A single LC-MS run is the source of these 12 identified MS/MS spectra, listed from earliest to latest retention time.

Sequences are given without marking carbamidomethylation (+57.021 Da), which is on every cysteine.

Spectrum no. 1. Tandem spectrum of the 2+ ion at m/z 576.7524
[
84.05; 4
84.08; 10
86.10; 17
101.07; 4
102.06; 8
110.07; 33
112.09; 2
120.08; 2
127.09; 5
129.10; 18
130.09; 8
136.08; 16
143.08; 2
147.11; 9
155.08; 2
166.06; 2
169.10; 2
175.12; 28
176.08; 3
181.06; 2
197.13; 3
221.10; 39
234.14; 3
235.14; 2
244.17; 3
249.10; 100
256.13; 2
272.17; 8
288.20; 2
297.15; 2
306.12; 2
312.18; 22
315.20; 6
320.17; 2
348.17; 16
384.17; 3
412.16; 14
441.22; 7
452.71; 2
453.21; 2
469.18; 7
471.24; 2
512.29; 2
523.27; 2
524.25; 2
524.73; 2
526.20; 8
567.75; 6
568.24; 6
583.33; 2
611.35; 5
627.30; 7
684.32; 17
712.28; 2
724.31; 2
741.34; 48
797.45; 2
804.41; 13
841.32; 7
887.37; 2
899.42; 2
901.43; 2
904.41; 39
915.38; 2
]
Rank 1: (pyro)-QHYGGWEHR, confident
Bond coverage: 7 of 8
Matched peaks: 84.05 = a1; 101.07 = Q immonium; 102.06 = E immonium; 110.07 = H immonium; 112.09 = R-17 immonium; 136.08 = Y immonium; 175.12 = y1; 221.10 = a2; 249.10 = b2; 312.18 = y2; 384.17 = a3; 412.16 = b3; 441.22 = y3; 452.71 = y7^2+; 453.21 = y7^2+ iso1; 469.18 = b4; 526.20 = b5; 567.75 = precursor-18^2+; 568.24 = precursor-17^2+; 627.30 = y4; 684.32 = y5; 712.28 = b6; 724.31 = y6-17; 741.34 = y6; 841.32 = b7; 904.41 = y7

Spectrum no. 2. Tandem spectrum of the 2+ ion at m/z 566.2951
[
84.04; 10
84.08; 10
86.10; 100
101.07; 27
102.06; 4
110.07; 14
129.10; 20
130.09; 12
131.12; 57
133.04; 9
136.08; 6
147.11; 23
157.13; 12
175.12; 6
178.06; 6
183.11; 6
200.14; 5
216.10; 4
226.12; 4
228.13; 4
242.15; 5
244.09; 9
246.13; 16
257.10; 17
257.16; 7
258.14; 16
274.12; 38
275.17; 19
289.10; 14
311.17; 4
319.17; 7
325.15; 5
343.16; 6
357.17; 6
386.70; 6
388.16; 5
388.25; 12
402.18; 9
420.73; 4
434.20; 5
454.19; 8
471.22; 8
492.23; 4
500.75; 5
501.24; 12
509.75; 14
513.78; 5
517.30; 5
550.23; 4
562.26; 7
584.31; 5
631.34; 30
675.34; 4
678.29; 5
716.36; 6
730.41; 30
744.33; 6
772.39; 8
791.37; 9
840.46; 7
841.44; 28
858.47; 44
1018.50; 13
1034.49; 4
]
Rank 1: LCQVNEIQK, confident
Bond coverage: 8 of 8
Matched peaks: 84.04 = E-18 immonium; 84.08 = K-17 immonium; 86.10 = L/I immonium; 101.07 = Q immonium; 102.06 = E immonium; 129.10 = y1-18; 130.09 = y1-17; 133.04 = C(cam) immonium; 147.11 = y1; 200.14 = int(QV-28); 216.10 = int(NE-28); 228.13 = int(QV); 242.15 = int(IQ); 244.09 = int(NE); 246.13 = a2; 257.16 = y2-18; 258.14 = y2-17; 274.12 = b2; 275.17 = y2; 289.10 = int(CQ); 325.15 = int(VNE-18); 343.16 = int(VNE); 357.17 = int(NEI); 388.16 = int(CQV); 388.25 = y3; 402.18 = b3; 420.73 = y7-18^2+; 471.22 = int(QVNE); 500.75 = y8-18^2+; 509.75 = y8^2+; 517.30 = y4; 631.34 = y5; 730.41 = y6; 744.33 = b6; 840.46 = y7-18; 841.44 = y7-17; 858.47 = y7; 1018.50 = y8

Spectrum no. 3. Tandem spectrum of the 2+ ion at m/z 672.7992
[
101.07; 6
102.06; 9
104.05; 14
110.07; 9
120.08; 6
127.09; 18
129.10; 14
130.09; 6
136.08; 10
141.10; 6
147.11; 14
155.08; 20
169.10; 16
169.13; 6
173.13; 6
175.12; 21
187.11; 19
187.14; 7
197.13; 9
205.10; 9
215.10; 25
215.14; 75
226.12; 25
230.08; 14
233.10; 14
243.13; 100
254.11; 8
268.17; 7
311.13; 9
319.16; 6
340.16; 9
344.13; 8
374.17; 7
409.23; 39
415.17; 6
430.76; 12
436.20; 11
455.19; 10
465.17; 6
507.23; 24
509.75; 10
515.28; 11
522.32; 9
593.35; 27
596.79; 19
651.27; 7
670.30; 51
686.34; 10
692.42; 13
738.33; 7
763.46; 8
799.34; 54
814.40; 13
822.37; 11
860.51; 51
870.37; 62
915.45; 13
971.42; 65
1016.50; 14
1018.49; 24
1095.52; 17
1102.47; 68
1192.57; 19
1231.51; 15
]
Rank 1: IEMTAEYACTR, confident
Bond coverage: 9 of 10
Matched peaks: 102.06 = E immonium; 104.05 = M immonium; 136.08 = Y immonium; 175.12 = y1; 205.10 = int(MT-28); 215.14 = a2; 233.10 = int(MT); 243.13 = b2; 374.17 = b3; 436.20 = y3; 507.23 = y4; 670.30 = y5; 799.34 = y6; 870.37 = y7; 971.42 = y8; 1102.47 = y9; 1231.51 = y10

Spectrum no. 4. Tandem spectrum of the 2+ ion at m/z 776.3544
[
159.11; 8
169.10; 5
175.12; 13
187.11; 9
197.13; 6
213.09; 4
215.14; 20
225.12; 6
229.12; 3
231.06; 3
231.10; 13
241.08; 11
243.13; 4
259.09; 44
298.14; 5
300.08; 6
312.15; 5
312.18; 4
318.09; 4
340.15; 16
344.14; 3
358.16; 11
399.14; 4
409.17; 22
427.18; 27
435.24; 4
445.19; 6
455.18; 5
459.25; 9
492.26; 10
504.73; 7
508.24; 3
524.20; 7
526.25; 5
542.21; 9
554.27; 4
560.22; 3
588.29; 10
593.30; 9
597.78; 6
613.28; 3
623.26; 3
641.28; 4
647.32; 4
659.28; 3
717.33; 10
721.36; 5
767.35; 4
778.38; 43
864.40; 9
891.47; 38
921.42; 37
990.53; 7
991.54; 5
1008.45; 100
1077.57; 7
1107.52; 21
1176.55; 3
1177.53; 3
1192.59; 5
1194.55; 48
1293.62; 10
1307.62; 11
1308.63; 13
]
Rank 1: EEVSVSGFEEFHR, confident
Bond coverage: 11 of 12
Matched peaks: 159.11 = int(VS-28); 169.10 = int(VS-18); 175.12 = y1; 187.11 = int(VS); 229.12 = int(EV); 231.10 = a2; 241.08 = b2-18; 259.09 = b2; 312.18 = y2; 340.15 = b3-18; 358.16 = b3; 427.18 = b4-18; 445.19 = b4; 459.25 = y3; 504.73 = y8^2+; 526.25 = b5-18; 554.27 = y9^2+; 588.29 = y4; 597.78 = y10^2+; 613.28 = b6-18; 647.32 = y11^2+; 717.33 = y5; 767.35 = precursor-18^2+; 864.40 = y6; 921.42 = y7; 1008.45 = y8; 1107.52 = y9; 1176.55 = y10-18; 1177.53 = y10-17; 1194.55 = y10; 1293.62 = y11

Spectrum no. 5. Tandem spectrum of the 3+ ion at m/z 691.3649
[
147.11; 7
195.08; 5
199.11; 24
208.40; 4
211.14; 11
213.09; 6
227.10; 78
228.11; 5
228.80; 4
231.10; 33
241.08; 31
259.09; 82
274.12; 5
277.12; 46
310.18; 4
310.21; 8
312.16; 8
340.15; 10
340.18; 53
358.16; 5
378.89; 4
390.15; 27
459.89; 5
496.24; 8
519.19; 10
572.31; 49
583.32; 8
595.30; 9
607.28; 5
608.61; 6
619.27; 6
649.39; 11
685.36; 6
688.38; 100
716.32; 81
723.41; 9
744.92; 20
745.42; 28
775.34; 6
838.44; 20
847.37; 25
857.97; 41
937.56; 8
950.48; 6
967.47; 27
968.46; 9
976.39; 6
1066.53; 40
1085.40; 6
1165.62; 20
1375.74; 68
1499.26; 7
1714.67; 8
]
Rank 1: EEVPELPLVVEDKVEGYK, confident
Bond coverage: 13 of 17
Matched peaks: 147.11 = y1; 199.11 = int(PE-28); 211.14 = int(LP); 227.10 = int(PE); 231.10 = a2; 241.08 = b2-18; 259.09 = b2; 310.18 = y2; 310.21 = int(PLV); 340.15 = b3-18; 340.18 = int(PEL); 358.16 = b3; 496.24 = y4; 572.31 = y15^3+; 595.30 = y5; 649.39 = int(PELPLV); 685.36 = precursor-18^3+; 688.38 = y12^2+; 723.41 = y6; 744.92 = y13^2+; 745.42 = y13^2+ iso1; 838.44 = y7; 857.97 = y15^2+; 967.47 = y8; 1066.53 = y9; 1165.62 = y10; 1375.74 = y12

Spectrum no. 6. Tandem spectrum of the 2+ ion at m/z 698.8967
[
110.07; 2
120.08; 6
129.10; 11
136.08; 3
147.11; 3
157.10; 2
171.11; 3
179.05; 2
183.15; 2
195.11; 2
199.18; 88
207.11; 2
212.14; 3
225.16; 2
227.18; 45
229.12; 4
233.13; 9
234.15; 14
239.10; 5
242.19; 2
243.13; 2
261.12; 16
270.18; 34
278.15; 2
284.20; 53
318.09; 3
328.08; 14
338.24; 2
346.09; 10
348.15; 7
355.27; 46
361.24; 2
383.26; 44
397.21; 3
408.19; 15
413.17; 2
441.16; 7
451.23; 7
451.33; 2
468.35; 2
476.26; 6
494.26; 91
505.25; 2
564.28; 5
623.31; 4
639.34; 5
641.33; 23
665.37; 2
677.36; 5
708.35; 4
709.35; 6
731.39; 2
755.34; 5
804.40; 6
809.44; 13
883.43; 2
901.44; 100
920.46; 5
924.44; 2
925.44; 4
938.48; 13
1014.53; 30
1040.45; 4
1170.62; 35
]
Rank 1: IIGVIPYFPYSK, confident
Bond coverage: 10 of 11
Matched peaks: 120.08 = F immonium; 129.10 = y1-18; 136.08 = Y immonium; 147.11 = y1; 157.10 = int(GV); 171.11 = int(IG); 199.18 = a2; 227.18 = b2; 233.13 = int(PY-28); 234.15 = y2; 261.12 = int(PY); 270.18 = int(IGV); 284.20 = b3; 348.15 = int(PYS); 355.27 = a4; 383.26 = b4; 397.21 = y3; 408.19 = int(PYF); 451.23 = y7^2+; 494.26 = y4; 505.25 = int(PYFP); 623.31 = y5-18; 641.33 = y5; 755.34 = int(PYFPYS); 804.40 = y6; 883.43 = y7-18; 901.44 = y7; 1014.53 = y8; 1170.62 = y10

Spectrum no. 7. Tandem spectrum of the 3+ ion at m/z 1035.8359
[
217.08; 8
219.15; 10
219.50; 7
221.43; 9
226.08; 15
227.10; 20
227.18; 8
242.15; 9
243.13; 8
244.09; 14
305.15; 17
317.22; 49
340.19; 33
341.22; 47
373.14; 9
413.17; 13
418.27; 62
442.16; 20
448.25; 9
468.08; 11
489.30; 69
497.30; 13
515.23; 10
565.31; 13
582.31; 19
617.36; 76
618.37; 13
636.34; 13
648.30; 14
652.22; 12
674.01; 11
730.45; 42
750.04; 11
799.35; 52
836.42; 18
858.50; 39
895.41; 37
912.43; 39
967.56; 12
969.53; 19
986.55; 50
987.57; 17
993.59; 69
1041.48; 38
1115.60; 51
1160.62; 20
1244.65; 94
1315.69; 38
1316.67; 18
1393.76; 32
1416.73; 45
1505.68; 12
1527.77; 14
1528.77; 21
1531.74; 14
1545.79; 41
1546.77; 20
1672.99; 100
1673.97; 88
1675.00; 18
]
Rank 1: ENESPEILEGSQFVETAEEQQLQATLGK isolated at M+1, probable
Bond coverage: 17 of 27
Matched peaks: 217.08 = int(ES); 226.08 = b2-18; 227.10 = int(PE); 227.18 = int(IL); 242.15 = int(QL); 243.13 = int(EI); 244.09 = b2; 317.22 = y3; 340.19 = int(PEI); 373.14 = b3; 418.27 = y4; 442.16 = b4-18; 489.30 = y5; 582.31 = int(PEILE); 617.36 = y6; 730.45 = y7; 799.35 = b7; 858.50 = y8; 895.41 = b8-17; 912.43 = b8; 969.53 = y9-17; 986.55 = y9; 1041.48 = b9; 1115.60 = y10; 1244.65 = y11; 1315.69 = y12; 1416.73 = y13; 1527.77 = y14-18; 1528.77 = y14-17; 1545.79 = y14

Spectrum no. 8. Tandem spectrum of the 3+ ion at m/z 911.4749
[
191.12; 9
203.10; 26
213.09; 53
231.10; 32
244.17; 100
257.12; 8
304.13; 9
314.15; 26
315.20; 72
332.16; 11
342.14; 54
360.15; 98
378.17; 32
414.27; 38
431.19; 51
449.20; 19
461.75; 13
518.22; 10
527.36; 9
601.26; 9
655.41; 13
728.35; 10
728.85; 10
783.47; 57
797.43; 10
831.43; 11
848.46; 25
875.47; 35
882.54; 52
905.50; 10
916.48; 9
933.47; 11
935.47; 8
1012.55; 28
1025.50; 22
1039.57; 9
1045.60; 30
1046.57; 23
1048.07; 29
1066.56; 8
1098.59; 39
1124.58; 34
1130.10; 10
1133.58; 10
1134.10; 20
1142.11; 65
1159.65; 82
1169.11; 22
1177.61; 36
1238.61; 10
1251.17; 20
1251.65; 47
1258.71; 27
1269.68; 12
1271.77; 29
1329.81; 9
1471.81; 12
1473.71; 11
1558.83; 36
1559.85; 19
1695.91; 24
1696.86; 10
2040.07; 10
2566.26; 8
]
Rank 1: ETFASTASQLHSNVVNYVQQIVAPK isolated at M+1, probable
Bond coverage: 18 of 24
Matched peaks: 203.10 = a2; 213.09 = b2-18; 231.10 = b2; 244.17 = y2; 257.12 = int(QQ); 315.20 = y3; 360.15 = b3-18; 378.17 = b3; 414.27 = y4; 431.19 = b4-18; 449.20 = b4; 518.22 = b5-18; 527.36 = y5; 655.41 = y6; 728.35 = b14-18^2+; 728.85 = b14-18^2+ iso1; 783.47 = y7; 848.46 = y15^2+; 882.54 = y8; 1012.55 = y18^2+; 1039.57 = y19-17^2+; 1045.60 = y9; 1048.07 = y19^2+; 1098.59 = y20^2+; 1133.58 = y21-17^2+; 1142.11 = y21^2+; 1159.65 = y10; 1169.11 = y22-17^2+; 1177.61 = y22^2+; 1251.17 = y23^2+; 1258.71 = y11; 1471.81 = y13; 1473.71 = b14; 1695.91 = y15

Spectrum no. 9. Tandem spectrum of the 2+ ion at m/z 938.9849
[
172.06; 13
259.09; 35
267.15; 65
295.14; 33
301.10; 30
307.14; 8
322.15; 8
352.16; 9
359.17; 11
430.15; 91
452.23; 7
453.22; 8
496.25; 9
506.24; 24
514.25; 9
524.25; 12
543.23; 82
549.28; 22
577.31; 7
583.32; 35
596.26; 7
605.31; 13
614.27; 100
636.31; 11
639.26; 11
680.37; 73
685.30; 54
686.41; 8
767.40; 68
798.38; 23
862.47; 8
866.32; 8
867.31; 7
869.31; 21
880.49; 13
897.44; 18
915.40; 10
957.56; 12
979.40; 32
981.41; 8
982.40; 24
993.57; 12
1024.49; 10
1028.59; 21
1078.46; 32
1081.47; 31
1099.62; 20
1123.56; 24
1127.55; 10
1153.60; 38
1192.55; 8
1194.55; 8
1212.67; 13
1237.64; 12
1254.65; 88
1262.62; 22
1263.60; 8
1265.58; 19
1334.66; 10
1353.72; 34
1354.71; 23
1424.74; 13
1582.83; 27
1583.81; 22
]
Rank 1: FFGTAVTCLLSPHSQVL, confident
Bond coverage: 11 of 16
Matched peaks: 267.15 = a2; 295.14 = b2; 322.15 = int(SPH); 352.16 = b3; 452.23 = int(HSQV); 453.22 = b4; 496.25 = a5; 506.24 = b5-18; 524.25 = b5; 549.28 = int(PHSQV); 577.31 = y10^2+; 583.32 = y5; 605.31 = b6-18; 680.37 = y6; 767.40 = y7; 862.47 = y8-18; 880.49 = y8; 993.57 = y9; 1153.60 = y10; 1237.64 = y11-17; 1254.65 = y11; 1353.72 = y12; 1424.74 = y13; 1582.83 = y15

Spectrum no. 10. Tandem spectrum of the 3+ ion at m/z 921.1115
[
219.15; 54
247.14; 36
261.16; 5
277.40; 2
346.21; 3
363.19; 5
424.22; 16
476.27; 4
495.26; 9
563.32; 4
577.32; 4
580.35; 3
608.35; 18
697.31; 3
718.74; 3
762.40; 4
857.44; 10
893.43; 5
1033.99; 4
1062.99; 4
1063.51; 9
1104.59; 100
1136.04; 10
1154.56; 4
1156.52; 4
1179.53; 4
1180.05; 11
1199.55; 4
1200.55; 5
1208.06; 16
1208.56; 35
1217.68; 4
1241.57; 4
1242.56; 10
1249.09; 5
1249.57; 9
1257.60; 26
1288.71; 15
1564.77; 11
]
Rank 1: FVVGSFGTCLQHSVSNFMNATLSEK isolated at M+1, probable
Bond coverage: 13 of 24
Matched peaks: 219.15 = a2; 247.14 = b2; 346.21 = b3; 363.19 = y3; 476.27 = y4; 577.32 = y5; 762.40 = y7; 893.43 = y8; 1033.99 = y18^2+; 1136.04 = y20^2+; 1154.56 = y10; 1179.53 = y21^2+; 1199.55 = b22^2+; 1208.06 = y22^2+; 1208.56 = y22^2+ iso1; 1241.57 = y11; 1242.56 = y11 iso1; 1249.09 = y23-17^2+; 1257.60 = y23^2+; 1564.77 = y14

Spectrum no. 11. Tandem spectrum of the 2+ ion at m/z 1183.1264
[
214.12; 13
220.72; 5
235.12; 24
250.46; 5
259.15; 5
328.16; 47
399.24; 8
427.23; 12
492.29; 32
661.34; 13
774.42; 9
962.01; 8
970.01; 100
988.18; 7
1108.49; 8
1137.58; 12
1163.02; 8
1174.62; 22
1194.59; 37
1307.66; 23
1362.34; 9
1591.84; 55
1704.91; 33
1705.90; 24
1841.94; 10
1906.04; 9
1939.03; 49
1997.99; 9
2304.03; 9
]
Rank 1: VNNVPHLGNIIGCVLSADVFAR, probable
Bond coverage: 10 of 21
Matched peaks: 214.12 = b2; 235.12 = int(PH); 328.16 = b3; 399.24 = a4; 427.23 = b4; 492.29 = y4; 661.34 = b6; 774.42 = b7; 970.01 = y18^2+; 1137.58 = y10; 1174.62 = precursor-17^2+; 1194.59 = y11; 1307.66 = y12; 1591.84 = y15; 1704.91 = y16; 1841.94 = y17; 1939.03 = y18

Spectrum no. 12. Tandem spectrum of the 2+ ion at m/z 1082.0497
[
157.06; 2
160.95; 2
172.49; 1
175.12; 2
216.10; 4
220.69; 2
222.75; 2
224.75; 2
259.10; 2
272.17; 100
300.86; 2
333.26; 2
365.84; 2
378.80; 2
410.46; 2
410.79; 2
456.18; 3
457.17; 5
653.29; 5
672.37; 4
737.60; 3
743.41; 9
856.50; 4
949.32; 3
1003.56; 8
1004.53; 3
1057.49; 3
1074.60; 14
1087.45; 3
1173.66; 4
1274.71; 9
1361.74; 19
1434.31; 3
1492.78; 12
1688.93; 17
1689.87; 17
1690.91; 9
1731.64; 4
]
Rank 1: SQSGNPVMSTVAFLASVVDPR isolated at M+1, probable
Bond coverage: 12 of 20
Matched peaks: 175.12 = y1; 216.10 = b2; 259.10 = int(SGN); 272.17 = y2; 456.18 = b5-18; 457.17 = b5-17; 653.29 = b7-17; 672.37 = y6; 743.41 = y7; 856.50 = y8; 1003.56 = y9; 1074.60 = y10; 1173.66 = y11; 1274.71 = y12; 1361.74 = y13; 1492.78 = y14

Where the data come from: The sample comes from Homo sapiens. Fragmented by HCD.